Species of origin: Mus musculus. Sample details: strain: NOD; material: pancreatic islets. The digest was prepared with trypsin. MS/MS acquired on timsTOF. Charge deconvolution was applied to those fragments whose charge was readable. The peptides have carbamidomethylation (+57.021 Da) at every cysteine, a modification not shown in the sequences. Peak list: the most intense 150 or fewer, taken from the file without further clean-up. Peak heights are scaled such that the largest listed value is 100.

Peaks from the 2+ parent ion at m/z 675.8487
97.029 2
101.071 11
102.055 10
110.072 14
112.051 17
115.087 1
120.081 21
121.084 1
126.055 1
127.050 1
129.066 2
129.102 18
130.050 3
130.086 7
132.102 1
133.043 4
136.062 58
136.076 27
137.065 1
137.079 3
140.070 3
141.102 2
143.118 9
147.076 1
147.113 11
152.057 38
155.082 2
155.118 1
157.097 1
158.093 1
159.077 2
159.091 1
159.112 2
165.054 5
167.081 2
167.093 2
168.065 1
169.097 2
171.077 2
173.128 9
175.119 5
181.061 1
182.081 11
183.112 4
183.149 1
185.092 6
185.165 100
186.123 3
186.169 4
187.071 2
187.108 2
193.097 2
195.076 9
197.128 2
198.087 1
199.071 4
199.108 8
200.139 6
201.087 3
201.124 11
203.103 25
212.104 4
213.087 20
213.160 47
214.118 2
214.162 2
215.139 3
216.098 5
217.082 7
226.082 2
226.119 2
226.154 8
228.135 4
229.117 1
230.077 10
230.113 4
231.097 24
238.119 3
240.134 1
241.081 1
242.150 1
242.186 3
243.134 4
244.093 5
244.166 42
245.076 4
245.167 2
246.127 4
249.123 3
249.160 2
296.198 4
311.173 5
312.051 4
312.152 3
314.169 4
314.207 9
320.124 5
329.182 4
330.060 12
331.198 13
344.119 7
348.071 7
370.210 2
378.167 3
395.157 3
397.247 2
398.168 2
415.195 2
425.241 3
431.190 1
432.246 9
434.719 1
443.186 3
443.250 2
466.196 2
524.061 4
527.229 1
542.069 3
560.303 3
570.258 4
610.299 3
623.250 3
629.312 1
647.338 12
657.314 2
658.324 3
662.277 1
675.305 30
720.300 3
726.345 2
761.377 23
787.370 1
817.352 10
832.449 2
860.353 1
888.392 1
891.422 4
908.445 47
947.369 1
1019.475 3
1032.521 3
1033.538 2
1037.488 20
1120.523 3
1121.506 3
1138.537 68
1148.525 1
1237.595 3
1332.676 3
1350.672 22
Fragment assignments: 147.113 (y1 +K); 244.166 (y2 +P); 331.198 (y3 +S); 432.246 (y4 +T); 560.303 (y5 +Q); 647.338 (y6 +S); 761.377 (y7 +N); 908.445 (y8 +F); 1037.488 (y9 +E); 1138.537 (y10 +T); 1237.595 (y11 +V); 213.160 (b2 +LV); 314.207 (b3 +T); 443.250 (b4 +E); 129.102 (y1-H2O); 130.086 (y1-NH3); 226.154 (y2-H2O); 314.169 (y3-NH3); 891.422 (y8-NH3); 1019.475 (y9-H2O); 1120.523 (y10-H2O); 1121.506 (y10-NH3); 610.299 (y11-H2O²⁺); 296.198 (b3-H2O); 425.241 (b4-H2O); 185.165 (a2); 157.097 (internal-SP-CO); 167.081 (internal-SP-H2O); 173.128 (internal-VT-CO); 183.112 (internal-VT-H2O); 185.092 (internal-SP); 198.087 (internal-SQ-H2O); 201.124 (internal-VT); 203.103 (internal-TE-CO); 212.104 (internal-QT-H2O); 213.087 (internal-TE-H2O); 216.098 (internal-SQ); 230.113 (internal-QT); 231.097 (internal-TE); 378.167 (internal-TEF); 431.190 (internal-NSQT); 101.071 (imm Q); 102.055 (imm E); 120.081 (imm F); 121.084 (imm F+i); 186.169 (a2+i); 214.162 (b2+i); 245.167 (y2+i)
Matches:
1) LVTEFNSQTSPK (prob. 0.99)
Formula: C59H95N15O21
Precursor mass error: +0.1 ppm
Intensity explained: 56%
Protein: Protein disulfide-isomerase A2 (Pdia2, D3Z6P0)
Protein's organism: Mus musculus